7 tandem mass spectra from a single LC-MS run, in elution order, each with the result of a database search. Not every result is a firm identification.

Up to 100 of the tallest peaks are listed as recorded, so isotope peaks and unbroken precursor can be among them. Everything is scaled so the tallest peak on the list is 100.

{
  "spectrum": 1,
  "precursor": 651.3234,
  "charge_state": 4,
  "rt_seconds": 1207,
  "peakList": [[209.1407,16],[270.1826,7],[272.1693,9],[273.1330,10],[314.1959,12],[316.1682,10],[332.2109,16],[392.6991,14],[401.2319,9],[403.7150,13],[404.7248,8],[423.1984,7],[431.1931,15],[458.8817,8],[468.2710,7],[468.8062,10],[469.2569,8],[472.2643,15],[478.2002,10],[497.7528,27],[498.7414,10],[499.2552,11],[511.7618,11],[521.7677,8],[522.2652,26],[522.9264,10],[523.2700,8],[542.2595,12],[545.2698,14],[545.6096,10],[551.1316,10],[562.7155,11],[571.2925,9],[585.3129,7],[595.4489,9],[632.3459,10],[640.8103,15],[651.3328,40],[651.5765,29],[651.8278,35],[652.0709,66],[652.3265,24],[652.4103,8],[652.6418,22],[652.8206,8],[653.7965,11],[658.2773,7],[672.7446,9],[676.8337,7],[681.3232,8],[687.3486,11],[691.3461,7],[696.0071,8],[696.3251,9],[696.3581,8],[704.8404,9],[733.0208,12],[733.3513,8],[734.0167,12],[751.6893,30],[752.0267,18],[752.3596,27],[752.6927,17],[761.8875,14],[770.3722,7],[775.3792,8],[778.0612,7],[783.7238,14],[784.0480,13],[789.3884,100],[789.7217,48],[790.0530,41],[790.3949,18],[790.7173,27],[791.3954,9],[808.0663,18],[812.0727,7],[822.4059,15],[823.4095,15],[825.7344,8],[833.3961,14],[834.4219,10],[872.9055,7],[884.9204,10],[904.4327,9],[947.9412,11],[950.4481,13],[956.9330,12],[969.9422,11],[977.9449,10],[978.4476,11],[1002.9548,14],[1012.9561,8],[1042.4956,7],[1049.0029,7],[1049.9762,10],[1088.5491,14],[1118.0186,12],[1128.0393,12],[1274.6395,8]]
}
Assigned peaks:
272.17: y_2 +PR
403.72: y_7(2+)
497.75: y_9(2+) +GM
640.81: y_12(2+) +SQA
704.84: y_14(2+) +GA
522.27: y_15(3+) +R
977.94: y_19(2+)
751.69: y_22(3+) +GLQ
789.39: y_23(3+) +I
822.41: y_24(3+) +V
833.40: b_17(2+)
468.27: y_4-NH3
316.17: y_5-NH3(2+)
696.33: y_14-NH3(2+)
1118.02: y_22-H2O(2+)
332.21: b_3-H2O
696.36: b_14-H2O(2+)
209.14: a_2
270.18: int(VIG)
752.03: y_22(3+) 13C
752.36: y_22(3+) 13C2
752.69: y_22(3+) 13C3
789.72: y_23(3+) 13C
790.05: y_23(3+) 13C2
978.45: y_19(2+) 13C
Peptide candidates:
  HVIGLQMGSN[Deamidated]RGASQAGMTGYGRPR: 0.85
Modifications: deamidation on N10
Formula: C107H176N38O34S2
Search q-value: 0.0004

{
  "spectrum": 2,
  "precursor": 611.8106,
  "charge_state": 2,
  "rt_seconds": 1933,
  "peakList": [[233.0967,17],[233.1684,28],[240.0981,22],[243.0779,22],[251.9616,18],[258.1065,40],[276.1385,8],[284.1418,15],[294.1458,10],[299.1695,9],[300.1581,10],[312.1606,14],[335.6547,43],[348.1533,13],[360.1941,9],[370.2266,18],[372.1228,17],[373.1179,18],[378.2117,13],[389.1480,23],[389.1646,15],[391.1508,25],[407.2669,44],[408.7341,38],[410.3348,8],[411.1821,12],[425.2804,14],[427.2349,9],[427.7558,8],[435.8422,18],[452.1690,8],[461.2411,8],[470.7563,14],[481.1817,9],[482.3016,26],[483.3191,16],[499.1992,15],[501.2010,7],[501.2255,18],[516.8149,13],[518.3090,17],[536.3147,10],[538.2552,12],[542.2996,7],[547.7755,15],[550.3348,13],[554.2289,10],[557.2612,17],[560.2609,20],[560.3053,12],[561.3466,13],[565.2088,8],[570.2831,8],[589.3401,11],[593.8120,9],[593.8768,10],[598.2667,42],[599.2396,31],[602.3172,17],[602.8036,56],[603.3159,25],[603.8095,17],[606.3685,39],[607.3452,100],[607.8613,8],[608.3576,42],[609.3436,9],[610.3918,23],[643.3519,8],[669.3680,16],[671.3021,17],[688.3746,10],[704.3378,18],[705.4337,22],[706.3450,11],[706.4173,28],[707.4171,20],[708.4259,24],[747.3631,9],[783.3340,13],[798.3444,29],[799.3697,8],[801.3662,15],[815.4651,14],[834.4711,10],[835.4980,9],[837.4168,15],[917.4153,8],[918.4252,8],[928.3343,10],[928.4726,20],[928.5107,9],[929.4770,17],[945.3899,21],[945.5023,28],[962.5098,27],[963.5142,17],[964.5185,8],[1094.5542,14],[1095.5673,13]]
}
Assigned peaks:
407.27: y_3 +FLK
536.31: y_4 +Q[Deamidated]
607.35: y_5 +A
706.42: y_6 +V
834.47: y_7 +Q
1094.55: y_9 +ME
547.78: y_9(2+)
389.15: b_3 +QME
945.50: y_8-H2O
243.08: b_2-NH3
372.12: b_3-NH3
499.20: b_4-H2O
598.27: b_5-H2O
599.24: b_5-NH3
798.34: b_7-H2O
602.80: prec-H2O(2+)
299.17: int(QVA)
348.15: int(AQ[Deamidated]F)
461.24: int(AQ[Deamidated]FL)
707.42: y_6 13C
1095.57: y_9 13C
Peptide candidates:
  QMEQVAQ[Deamidated]FLK: 0.98
Modifications: deamidation on Q7
Formula: C54H87N13O17S
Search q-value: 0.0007

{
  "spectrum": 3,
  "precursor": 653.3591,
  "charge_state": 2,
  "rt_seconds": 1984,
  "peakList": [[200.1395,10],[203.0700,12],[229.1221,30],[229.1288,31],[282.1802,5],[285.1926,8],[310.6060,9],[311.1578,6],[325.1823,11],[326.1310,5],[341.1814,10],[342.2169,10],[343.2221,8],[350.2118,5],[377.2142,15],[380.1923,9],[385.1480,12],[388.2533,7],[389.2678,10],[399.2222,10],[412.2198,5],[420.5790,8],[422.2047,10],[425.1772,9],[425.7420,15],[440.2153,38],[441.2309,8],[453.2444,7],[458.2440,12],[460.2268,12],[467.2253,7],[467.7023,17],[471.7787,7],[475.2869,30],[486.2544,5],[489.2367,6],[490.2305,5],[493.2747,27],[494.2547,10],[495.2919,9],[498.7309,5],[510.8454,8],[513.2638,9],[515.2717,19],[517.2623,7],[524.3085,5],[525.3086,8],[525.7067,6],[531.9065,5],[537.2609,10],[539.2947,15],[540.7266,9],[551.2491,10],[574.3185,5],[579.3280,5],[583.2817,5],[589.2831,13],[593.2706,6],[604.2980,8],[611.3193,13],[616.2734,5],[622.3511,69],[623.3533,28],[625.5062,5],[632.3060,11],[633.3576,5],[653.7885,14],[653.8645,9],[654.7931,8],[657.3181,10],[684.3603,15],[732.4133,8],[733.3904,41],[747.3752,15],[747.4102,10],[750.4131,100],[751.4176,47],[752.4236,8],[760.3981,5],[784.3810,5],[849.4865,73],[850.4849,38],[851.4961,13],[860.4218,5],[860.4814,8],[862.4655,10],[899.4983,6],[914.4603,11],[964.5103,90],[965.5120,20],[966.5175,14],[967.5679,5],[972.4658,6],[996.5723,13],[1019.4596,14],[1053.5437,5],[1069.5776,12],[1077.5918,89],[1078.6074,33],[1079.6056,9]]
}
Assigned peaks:
388.25: y_4
475.29: y_5 +S
622.35: y_6 +F
750.41: y_7 +Q
849.49: y_8 +V
964.51: y_9 +D
1077.59: y_10 +L
539.29: y_10(2+)
229.13: b_2 +GK[Carbamyl]
342.22: b_3 +L
684.36: b_6 +DVQ
200.14: y_2-H2O
732.41: y_7-H2O
733.39: y_7-NH3
325.18: b_3-NH3
440.22: b_4-NH3
285.19: int(K[Carbamyl]L)
490.23: int(DVQF)
623.35: y_6 13C
751.42: y_7 13C
752.42: y_7 13C2
850.48: y_8 13C
965.51: y_9 13C
966.52: y_9 13C2
Peptide candidates:
  GK[Carbamyl]LDVQFSGLAK: 0.75
  [Carbamyl]-GKLDVQFSGLAK: 0.10

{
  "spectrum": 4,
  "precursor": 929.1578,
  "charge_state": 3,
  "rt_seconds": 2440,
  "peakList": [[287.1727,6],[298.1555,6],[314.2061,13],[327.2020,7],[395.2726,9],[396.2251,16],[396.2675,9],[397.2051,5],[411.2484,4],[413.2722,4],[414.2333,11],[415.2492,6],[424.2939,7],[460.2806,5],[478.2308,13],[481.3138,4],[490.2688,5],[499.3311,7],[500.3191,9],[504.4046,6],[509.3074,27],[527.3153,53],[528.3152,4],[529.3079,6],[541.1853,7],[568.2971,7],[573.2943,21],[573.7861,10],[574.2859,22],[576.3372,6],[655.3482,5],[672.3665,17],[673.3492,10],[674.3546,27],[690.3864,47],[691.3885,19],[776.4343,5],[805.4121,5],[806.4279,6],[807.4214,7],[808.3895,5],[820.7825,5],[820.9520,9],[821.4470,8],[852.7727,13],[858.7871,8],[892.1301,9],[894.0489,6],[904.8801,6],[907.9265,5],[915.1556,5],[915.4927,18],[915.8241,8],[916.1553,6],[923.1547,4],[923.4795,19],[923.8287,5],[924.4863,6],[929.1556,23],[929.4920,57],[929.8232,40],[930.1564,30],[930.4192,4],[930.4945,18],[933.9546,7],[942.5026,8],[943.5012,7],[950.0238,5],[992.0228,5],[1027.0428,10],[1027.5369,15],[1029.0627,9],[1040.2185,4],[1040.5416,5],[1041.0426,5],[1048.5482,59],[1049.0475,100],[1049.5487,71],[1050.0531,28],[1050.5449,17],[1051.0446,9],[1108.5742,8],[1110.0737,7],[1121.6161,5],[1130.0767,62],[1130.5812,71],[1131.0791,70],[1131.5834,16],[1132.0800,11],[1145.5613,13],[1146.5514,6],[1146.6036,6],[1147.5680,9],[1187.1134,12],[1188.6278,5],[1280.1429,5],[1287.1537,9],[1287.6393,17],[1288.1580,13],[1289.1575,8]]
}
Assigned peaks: -
Peptide candidates: no reliable match

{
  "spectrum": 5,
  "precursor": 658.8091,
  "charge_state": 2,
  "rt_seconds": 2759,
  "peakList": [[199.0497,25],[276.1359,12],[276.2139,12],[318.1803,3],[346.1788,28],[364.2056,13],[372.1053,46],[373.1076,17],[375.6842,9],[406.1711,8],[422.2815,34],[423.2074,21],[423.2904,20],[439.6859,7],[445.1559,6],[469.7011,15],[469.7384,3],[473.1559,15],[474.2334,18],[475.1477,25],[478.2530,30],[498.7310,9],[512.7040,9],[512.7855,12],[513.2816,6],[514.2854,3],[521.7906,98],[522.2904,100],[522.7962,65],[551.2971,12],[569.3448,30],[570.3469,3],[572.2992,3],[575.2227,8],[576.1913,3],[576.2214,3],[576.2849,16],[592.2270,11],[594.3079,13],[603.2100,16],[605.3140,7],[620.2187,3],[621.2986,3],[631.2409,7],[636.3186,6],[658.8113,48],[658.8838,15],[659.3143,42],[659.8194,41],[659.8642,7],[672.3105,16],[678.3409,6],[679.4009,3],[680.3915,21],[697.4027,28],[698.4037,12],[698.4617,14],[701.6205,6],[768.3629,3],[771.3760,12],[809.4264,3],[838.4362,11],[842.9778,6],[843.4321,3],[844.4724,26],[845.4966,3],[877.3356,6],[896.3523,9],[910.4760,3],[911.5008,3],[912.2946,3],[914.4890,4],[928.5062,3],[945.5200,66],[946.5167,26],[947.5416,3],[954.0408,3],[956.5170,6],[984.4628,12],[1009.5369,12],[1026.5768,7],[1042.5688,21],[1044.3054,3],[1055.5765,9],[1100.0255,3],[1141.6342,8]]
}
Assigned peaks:
569.34: y_4
697.40: y_5 +Q
844.47: y_6 +F
945.52: y_7 +T
1042.57: y_8 +P
521.79: y_8(2+)
372.11: b_3 +C[Pyro-carbamidomethyl]MP
473.16: b_4 +T
620.22: b_5 +F
512.79: y_8-H2O(2+)
877.34: b_7-H2O
445.16: a_4
592.23: a_5
658.81: prec(2+)
346.18: int(PTF)
474.23: int(PTFQ)
551.30: int(QFFK)
373.11: b_3 13C
522.29: y_8(2+) 13C
522.80: y_8(2+) 13C2
570.35: y_4 13C
659.31: prec(2+) 13C
659.82: prec(2+) 13C2
698.40: y_5 13C
946.52: y_7 13C
Peptide candidates:
  C[Pyro-carbamidomethyl]MPTFQFFKK: 0.75

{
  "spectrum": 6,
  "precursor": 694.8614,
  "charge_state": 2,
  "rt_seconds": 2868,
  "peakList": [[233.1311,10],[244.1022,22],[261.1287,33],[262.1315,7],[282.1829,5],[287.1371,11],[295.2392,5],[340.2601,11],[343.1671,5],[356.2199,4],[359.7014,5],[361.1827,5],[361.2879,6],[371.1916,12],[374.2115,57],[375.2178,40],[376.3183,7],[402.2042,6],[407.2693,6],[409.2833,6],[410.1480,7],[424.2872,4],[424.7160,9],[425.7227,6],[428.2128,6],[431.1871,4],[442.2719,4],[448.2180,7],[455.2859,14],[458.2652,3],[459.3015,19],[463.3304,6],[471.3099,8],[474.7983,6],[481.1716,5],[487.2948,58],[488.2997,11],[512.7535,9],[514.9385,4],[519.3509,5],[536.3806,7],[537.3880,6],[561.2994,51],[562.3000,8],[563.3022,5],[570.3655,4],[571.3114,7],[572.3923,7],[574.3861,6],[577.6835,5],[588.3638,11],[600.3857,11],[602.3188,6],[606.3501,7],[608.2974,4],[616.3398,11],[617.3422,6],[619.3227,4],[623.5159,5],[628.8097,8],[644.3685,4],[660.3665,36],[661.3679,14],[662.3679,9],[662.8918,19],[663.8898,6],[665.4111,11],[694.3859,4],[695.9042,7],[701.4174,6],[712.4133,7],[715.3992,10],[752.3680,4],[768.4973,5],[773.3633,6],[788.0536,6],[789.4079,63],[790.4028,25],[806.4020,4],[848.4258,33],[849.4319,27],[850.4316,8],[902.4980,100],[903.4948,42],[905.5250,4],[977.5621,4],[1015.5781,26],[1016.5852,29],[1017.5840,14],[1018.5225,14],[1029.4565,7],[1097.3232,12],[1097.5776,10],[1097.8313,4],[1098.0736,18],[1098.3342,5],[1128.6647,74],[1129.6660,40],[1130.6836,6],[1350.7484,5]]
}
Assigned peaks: -
Peptide candidates: not identified

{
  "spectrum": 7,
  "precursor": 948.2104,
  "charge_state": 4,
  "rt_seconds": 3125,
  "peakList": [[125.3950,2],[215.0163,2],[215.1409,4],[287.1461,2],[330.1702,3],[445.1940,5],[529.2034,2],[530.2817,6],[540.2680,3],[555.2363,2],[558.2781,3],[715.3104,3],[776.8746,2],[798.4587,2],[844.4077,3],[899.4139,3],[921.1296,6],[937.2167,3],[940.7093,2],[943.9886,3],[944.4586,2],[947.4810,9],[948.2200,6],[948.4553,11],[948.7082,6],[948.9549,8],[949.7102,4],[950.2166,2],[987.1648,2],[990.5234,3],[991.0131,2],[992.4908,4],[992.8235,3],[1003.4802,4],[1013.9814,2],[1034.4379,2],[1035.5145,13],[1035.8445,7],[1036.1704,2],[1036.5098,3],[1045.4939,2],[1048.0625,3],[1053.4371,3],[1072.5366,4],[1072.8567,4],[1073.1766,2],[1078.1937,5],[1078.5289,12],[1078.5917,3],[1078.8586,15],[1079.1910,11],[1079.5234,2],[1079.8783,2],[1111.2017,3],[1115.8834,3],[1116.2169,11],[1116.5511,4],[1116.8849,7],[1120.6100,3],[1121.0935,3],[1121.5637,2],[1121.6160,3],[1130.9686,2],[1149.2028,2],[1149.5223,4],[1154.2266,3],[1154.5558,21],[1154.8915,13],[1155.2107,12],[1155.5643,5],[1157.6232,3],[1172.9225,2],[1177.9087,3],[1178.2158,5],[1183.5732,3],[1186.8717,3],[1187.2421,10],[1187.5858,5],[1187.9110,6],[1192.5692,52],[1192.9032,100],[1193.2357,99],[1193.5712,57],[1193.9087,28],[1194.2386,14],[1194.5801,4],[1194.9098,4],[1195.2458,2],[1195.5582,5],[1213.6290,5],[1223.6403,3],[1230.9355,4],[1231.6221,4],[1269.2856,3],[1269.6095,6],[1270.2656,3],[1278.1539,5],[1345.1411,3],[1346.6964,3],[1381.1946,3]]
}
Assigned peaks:
844.41: y_21(3+)
1345.14: y_23(2+) +SA
1078.19: y_28(3+)
1115.88: y_29(3+) +L
1154.23: y_30(3+) +D
1192.57: y_31(3+) +D
215.14: b_2 +TI
330.17: b_3 +D
445.19: b_4 +D
558.28: b_5 +L
1183.57: b_21(2+)
540.27: b_5-H2O
899.41: b_8-H2O
530.28: a_5
1078.53: y_28(3+) 13C
1078.86: y_28(3+) 13C2
1079.19: y_28(3+) 13C3
1116.22: y_29(3+) 13C
1116.55: y_29(3+) 13C2
1116.88: y_29(3+) 13C3
1192.90: y_31(3+) 13C
1193.24: y_31(3+) 13C2
1193.57: y_31(3+) 13C3
Peptide candidates:
  TIDDLEETLASAKEENVEIHQTLDQTLLELNNL + a calcium ion in place of two protons (+37.947 Da) (site open): 0.40

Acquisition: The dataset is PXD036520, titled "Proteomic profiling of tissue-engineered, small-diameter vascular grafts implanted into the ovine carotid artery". Species: Ovis aries. The protein sample was treated with trypsin for digestion. For these measurements the instrument was timsTOF Pro.